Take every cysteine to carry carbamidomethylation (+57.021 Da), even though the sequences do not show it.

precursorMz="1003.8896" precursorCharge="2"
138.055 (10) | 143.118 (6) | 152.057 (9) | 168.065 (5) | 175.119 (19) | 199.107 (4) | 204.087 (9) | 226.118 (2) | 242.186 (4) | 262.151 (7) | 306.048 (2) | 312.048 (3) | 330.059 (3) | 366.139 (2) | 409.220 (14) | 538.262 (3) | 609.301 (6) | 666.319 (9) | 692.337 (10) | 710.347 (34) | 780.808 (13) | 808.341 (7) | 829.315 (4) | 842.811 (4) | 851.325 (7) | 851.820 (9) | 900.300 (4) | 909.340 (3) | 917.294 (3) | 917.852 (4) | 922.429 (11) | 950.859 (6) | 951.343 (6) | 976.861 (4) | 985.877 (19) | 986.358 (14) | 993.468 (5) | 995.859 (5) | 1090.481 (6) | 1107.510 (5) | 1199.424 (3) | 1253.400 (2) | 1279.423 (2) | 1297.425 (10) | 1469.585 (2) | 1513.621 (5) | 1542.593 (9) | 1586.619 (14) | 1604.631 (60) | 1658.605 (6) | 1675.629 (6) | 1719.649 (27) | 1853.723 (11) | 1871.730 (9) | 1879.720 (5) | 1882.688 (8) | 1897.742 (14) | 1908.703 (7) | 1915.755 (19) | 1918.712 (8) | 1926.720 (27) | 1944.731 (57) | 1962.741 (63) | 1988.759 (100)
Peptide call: TADDGCLENAPDTAEFSR and a calcium ion in place of two protons (+37.947 Da), position not fixed by the fragments (prob. 90%)
Source protein: Neuroendocrine protein 7B2 (Scg5, P12961)
Interpreted peaks: 175.119 (y1) | 262.151 (y2) | 409.220 (y3) | 538.262 (y4) | 609.301 (y5) | 666.319 (y12-H2O++) | 692.337 (y6-H2O) | 710.347 (y6) | 808.341 (y7-NH3) | 851.325 (y15-H2O++) | 851.820 (y15-NH3++) | 909.340 (y16-NH3++) | 917.852 (y16++) | 922.429 (y8) | 993.468 (y9) | 1090.481 (y10-NH3) | 1107.510 (y10) | 1279.423 (b12-H2O) | 1297.425 (b12) | 1719.649 (y15)

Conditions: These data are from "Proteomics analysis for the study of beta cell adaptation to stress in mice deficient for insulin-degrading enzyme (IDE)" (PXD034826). organism=Mus musculus. Experimental condition: strain: NOD; material: pancreatic islets. Digestion enzyme: trypsin. Instrument for these spectra: timsTOF. Charge deconvolution was applied to those fragments whose charge was readable.